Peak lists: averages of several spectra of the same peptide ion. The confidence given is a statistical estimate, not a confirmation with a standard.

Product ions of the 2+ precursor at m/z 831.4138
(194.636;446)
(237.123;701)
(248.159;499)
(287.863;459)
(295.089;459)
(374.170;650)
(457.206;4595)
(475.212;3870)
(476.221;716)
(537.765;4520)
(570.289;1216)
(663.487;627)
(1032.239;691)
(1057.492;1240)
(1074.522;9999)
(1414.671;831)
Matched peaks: 248.159 y2+; 1074.522 y9+; 537.765 y9++; 374.170 b3+; 475.212 b4+; 1414.671 b12+; 1057.492 y9-NH3+; 457.206 b4-H2O+; 570.289 b5-H2O+; 476.221 b4+ isotope
Shortlist: {"Q(-17.03)VYTLPPSREEMTK": "90%"}
Mods: cyclisation to pyroglutamate on Q1
Formula: C73H116N18O24S
Calculated monoisotopic mass: 1660.8131 Da
Intensity explained: 89%
Residues the ladder does not order: Q1-Y3, P6-M12, T13-K14

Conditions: The data were collected using HCD fragmentation.